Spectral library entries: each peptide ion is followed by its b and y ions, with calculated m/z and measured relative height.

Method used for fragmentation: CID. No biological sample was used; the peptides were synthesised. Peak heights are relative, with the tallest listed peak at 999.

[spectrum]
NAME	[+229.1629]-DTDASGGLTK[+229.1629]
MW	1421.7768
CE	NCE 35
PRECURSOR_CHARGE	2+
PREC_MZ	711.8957
345.197=140 (b1) / 376.276=210 (y1) / 446.245=60 (b2) / 477.323=180 (y2) / 489.277=30 (y8^2+) / 561.272=999 (b3) / 590.407=60 (y3) / 632.309=190 (b4) /
647.429=140 (y4) / 704.450=190 (y5) / 719.341=60 (b5) / 776.362=70 (b6) / 791.482=200 (y6) / 833.384=90 (b7) / 862.520=869 (y7) / 946.468=140 (b8) /
977.547=100 (y8) / 1047.516=100 (b9) / 1078.594=160 (y9)

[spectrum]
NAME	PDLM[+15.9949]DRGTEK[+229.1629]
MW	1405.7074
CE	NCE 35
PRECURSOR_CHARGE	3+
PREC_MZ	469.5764
213.087=178 (b2) / 326.171=48 (b3) / 372.671=48 (b6^2+) / 376.276=95 (y1) / 401.182=12 (b7^2+) / 410.248=250 (y5^2+) / 451.705=59 (b8^2+) / 505.318=71 (y2) /
516.227=48 (b9^2+) / 541.279=285 (y7^2+) / 588.233=59 (b5) / 597.821=939 (y8^2+) / 606.366=24 (y3) / 655.335=999 (y9^2+) / 663.387=36 (y4)

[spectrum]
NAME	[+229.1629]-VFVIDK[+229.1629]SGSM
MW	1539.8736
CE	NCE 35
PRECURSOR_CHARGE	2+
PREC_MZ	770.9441
329.239=270 (b1) / 476.307=330 (b2) / 575.375=330 (b3) / 580.876=170 (b6^2+) / 624.392=220 (b7^2+) / 652.903=120 (b8^2+) / 688.460=180 (b4) / 696.419=240 (b9^2+) /
738.402=999 (y5) / 803.486=779 (b5) / 853.429=270 (y6) / 966.513=360 (y7) / 1065.581=210 (y8) / 1160.744=10 (b6) / 1212.650=490 (y9)

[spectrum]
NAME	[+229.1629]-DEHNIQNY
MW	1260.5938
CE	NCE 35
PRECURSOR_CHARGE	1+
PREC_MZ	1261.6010
474.240=150 (b2) / 611.299=260 (b3) / 725.342=909 (b4) / 788.369=160 (y6) / 838.426=999 (b5) / 917.411=210 (y7) / 966.484=869 (b6) / 1080.527=849 (b7)

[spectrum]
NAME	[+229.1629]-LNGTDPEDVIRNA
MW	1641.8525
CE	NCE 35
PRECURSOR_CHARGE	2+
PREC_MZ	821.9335
343.254=40 (b1) / 457.297=30 (b2) / 473.283=20 (y4) / 514.319=10 (b3) / 572.352=300 (y5) / 615.366=30 (b4) / 687.378=70 (y6) / 720.388=60 (b11^2+) /
730.393=949 (b5) / 777.410=260 (b12^2+) / 913.474=999 (y8) / 956.489=40 (b7) / 1028.501=20 (y9) / 1071.516=160 (b8) / 1170.584=30 (b9) / 1186.570=10 (y11) /
1283.668=20 (b10) / 1300.613=40 (y12)